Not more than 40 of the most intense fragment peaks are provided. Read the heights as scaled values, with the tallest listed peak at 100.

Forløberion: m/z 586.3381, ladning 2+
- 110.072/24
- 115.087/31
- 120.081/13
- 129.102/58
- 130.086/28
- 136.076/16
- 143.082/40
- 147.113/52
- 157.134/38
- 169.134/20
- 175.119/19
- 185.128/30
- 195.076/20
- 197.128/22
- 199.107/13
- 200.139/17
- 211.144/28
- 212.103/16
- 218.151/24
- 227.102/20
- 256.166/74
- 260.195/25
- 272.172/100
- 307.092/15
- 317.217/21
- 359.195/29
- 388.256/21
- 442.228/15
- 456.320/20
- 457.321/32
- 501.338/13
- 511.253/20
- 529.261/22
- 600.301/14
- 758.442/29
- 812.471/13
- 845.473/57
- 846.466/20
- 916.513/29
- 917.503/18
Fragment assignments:
* 147.113 = y1
* 218.151 = y2
* 317.217 = y3
* 388.256 = y4
* 501.338 = y5
* 758.442 = y8
* 845.473 = y9
* 916.513 = y10
* 143.082 = b2
* 256.166 = b3
* 129.102 = y1-H2O
* 130.086 = y1-NH3
* 200.139 = y2-H2O
* 115.087 = a2
Sequence: AALASGGE[+14.0157]LAVAK
Match confidence: 85%
Not ruled out: none
Chemical formula: C51H90N14O17 | Precursor mass error: +0.7 ppm | Matched intensity: 44% | Bond coverage: 9 of 12 | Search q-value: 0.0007 | From protein: Probable pyridoxal 5'-phosphate synthase subunit pdx-1 (pdx-1, Q9C1K6) | Protein's organism: Neurospora crassa | Precursor neutral mass: 1170.662 Da

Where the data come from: The analysed material came from Neurospora crassa. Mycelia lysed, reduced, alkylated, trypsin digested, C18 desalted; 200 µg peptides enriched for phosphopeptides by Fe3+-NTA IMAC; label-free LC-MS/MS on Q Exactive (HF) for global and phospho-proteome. Sample details: strain: FGSC 2489; genotype: wild type; medium: Vogel's salts, pre-grown on 2% sucrose; treatment: glucomannodextrins; dose: 2 mM; time: 2 minute. Digestion: trypsin.